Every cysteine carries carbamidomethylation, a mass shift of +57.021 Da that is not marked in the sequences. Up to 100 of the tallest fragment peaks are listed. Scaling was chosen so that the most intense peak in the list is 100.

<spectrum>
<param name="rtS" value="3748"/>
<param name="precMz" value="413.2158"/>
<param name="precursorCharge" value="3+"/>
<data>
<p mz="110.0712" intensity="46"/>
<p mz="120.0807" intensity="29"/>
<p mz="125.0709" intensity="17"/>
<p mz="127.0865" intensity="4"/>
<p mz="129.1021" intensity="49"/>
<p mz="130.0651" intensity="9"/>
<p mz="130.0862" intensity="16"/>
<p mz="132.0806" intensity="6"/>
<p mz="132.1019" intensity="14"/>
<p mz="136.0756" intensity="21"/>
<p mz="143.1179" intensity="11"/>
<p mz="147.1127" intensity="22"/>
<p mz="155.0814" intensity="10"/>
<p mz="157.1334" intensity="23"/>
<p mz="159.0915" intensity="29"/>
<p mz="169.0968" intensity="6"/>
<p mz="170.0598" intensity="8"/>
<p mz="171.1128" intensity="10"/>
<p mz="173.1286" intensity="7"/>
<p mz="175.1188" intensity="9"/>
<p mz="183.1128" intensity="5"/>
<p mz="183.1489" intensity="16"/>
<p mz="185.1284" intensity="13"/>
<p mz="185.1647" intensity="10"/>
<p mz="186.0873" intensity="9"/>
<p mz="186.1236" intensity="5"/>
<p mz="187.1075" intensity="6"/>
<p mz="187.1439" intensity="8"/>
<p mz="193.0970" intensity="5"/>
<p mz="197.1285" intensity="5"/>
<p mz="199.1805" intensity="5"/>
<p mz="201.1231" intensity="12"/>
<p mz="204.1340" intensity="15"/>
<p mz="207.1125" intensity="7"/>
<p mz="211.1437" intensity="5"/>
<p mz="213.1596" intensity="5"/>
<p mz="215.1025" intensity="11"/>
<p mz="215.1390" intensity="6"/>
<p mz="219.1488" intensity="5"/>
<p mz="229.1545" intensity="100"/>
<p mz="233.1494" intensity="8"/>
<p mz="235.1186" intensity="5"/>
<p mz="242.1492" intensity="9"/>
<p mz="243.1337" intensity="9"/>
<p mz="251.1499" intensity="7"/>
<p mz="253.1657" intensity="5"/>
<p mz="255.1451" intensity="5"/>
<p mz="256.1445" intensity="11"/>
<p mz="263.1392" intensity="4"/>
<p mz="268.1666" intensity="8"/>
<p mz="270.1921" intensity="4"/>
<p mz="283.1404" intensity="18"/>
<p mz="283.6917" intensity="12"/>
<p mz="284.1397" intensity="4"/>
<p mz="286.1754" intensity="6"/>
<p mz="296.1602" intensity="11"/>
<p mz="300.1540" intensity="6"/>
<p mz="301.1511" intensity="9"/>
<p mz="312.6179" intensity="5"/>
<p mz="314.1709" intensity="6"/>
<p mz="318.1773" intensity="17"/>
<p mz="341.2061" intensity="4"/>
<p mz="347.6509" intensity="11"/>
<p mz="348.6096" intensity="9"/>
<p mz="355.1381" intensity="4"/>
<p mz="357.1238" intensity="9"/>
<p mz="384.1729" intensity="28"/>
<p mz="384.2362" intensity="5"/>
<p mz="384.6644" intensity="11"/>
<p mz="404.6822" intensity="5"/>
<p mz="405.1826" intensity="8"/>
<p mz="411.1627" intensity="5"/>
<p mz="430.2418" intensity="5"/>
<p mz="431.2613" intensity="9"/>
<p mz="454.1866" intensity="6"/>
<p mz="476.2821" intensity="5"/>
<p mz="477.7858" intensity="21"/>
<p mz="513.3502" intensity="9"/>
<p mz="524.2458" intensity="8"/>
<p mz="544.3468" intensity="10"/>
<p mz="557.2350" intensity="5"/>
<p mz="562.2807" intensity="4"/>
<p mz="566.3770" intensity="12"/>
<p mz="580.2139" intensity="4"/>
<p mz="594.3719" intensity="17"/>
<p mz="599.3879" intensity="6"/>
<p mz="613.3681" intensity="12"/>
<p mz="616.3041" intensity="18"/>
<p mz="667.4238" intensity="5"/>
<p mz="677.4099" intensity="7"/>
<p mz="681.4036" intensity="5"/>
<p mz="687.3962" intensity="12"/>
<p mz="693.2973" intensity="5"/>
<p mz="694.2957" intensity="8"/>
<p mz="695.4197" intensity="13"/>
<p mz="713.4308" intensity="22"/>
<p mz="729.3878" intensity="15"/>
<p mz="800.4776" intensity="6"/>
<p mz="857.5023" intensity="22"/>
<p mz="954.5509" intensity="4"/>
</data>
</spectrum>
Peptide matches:
#1 PWGSEHLINGK 0.99
Chemical formula: C56H84N16O16
Calculated monoisotopic mass: 1236.6251 Da
Intensity explained: 25%
Backbone bonds with an ion: 7 of 10
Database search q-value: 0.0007
Source protein: carbonic anhydrase (CA14, A0AAA9SVP0)
Location: 118-128
Species: Bos taurus
Stretches of unproven order: P1-W2, G3-E5
Ions assigned: 110.0712: H immonium | 129.1021: y1-H2O | 130.0862: y1-NH3 | 147.1127: y1 | 159.0915: W immonium | 186.1236: y2-H2O | 187.1075: y2-NH3 | 204.1340: y2 | 256.1445: a2 | 284.1397: b2 | 301.1511: y3-NH3 | 318.1773: y3 | 341.2061: y6^2 | 347.6509: b6^2 | 411.1627: int GSEH | 431.2613: y4 | 544.3468: y5 | 557.2350: b5 | 562.2807: y10-NH3^2 | 681.4036: y6 | 694.2957: b6

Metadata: The sample under study is from Bos taurus. Experimental condition: material: rod outer segment membranes. The digest was prepared with trypsin. Fragment spectra were generated by HCD and measured on Orbitrap Exploris 480.